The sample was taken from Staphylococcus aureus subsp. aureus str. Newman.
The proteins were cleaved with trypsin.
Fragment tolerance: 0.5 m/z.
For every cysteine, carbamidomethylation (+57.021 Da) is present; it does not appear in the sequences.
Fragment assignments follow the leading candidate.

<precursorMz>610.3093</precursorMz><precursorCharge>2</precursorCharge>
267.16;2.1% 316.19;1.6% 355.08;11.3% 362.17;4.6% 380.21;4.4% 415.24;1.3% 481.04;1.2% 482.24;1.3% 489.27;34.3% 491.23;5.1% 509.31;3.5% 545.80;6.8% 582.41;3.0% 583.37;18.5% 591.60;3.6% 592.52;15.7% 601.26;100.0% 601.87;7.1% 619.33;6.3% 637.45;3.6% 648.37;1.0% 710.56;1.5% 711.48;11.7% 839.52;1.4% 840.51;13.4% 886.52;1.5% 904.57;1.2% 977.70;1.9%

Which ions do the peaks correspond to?
ion	m/z
y2	316.19
b3-H2O	362.17
b3	380.21
y8++	489.27
b4-H2O	491.23
b4	509.31
y9++	545.80
y5	583.37
parent-H2O++	601.26
b5-H2O	619.33
b5	637.45
y6	711.48
y7	840.51
b8-H2O	886.52
b8	904.57

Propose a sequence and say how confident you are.
1. EIHEQPAVMR[Label:13C(6)15N(4)]	0.99